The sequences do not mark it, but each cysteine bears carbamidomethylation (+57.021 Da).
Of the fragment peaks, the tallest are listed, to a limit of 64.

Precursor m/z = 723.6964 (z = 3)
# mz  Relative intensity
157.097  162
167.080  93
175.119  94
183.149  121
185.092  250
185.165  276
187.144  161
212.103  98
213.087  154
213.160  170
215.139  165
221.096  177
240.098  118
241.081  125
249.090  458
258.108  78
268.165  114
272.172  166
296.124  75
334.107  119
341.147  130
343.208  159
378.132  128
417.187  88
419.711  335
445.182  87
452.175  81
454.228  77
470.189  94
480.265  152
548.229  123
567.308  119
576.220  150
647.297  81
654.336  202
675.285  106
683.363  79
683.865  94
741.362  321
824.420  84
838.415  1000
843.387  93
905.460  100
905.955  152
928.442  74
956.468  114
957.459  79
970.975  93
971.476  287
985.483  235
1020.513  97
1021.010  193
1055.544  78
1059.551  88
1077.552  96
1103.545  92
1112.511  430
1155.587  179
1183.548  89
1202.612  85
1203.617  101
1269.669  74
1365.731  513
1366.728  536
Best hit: LVM[Oxidation]YSGHPLGLFPSSSHAPR
Reliability: 90%
Modifications: oxidation on M3
Mass error: -7.5 ppm
Explained intensity: 46%
Backbone bonds with an ion: 12 of 19
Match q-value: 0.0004
From protein: Urocanate hydratase (Uroc1, D3ZIC2)
Peptide ends: one end was not made by the enzyme
Order not shown by the fragments: L1-V2, Y4-H7, P8-L9, G10-L11
Peaks accounted for:
  175.119 y1+
  185.165 a2+
  213.160 b2+
  268.165 int(PLG)
  272.172 y2+
  343.208 y3+
  419.711 y8++
  445.182 int(YSGH)
  480.265 y4+
  654.336 y6+
  683.363 y13++
  683.865 y13++ isotope
  741.362 y7+
  838.415 y8+
  905.460 y17++
  905.955 y17++ isotope
  985.483 y9+
  1155.587 y11+
  1365.731 y13+
  1366.728 y13+ isotope

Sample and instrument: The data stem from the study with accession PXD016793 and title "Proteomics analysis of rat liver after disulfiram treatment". Material from Rattus norvegicus was analysed. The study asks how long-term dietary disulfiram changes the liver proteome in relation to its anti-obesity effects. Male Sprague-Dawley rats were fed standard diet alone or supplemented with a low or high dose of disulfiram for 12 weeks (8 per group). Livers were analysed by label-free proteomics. Conditions of this sample: strain: Sprague-Dawley; material: liver; treatment: none (standard diet alone); dose: 0 mg/kg body weight; medium: standard diet; time: 12 weeks. Cleavage enzyme: trypsin. Instrument: Q Exactive, HCD.